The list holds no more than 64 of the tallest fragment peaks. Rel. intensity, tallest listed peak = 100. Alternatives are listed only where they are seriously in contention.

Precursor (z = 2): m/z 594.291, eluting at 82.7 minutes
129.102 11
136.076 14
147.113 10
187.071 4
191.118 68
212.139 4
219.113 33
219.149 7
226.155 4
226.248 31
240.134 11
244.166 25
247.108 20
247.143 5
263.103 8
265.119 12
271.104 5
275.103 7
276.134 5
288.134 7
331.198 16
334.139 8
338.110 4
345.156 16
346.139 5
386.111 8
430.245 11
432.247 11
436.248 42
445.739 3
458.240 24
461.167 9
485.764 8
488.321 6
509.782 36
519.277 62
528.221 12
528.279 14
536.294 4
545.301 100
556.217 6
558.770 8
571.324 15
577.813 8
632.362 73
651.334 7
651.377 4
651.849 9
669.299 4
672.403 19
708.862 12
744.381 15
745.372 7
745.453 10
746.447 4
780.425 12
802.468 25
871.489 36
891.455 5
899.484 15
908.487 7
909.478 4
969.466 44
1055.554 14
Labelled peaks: 147.113 -> y1, 244.166 -> y2, 331.198 -> y3, 432.247 -> y4, 519.277 -> y5, 632.362 -> y6, 802.468 -> y8, 969.466 -> y9, 558.770 -> y10^2, 219.113 -> b2, 386.111 -> b3, 556.217 -> b5, 669.299 -> b6, 129.102 -> y1-H2O, 226.155 -> y2-H2O, 871.489 -> y9-H3PO4, 436.248 -> y9-H3PO4^2, 509.782 -> y10-H3PO4^2, 288.134 -> b3-H3PO4, 345.156 -> b4-H3PO4, 458.240 -> b5-H3PO4, 571.324 -> b6-H3PO4, 191.118 -> a2, 528.221 -> a5, 545.301 -> precursor-H3PO4^2, 338.110 -> S(+79.97)GL internal
Top candidate: AFS(+79.97)GLISTSPK
Assignment confidence: high, 99%
Also possible: none
PTMs: phosphorylation on S3 | Intensity explained: 66% | Backbone bonds with an ion: 9 of 10 | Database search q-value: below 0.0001

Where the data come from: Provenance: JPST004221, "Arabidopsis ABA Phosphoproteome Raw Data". Derived from Arabidopsis thaliana. The sample: strain: Col-0; genotype: wild type; material: root; treatment: abscisic acid (ABA); dose: 50 µM; time: 0 min; extract: phosphopeptide enrichment (HAMMOC). Cleaved with trypsin. Spectra were acquired by HCD fragmentation; the instrument was Q Exactive.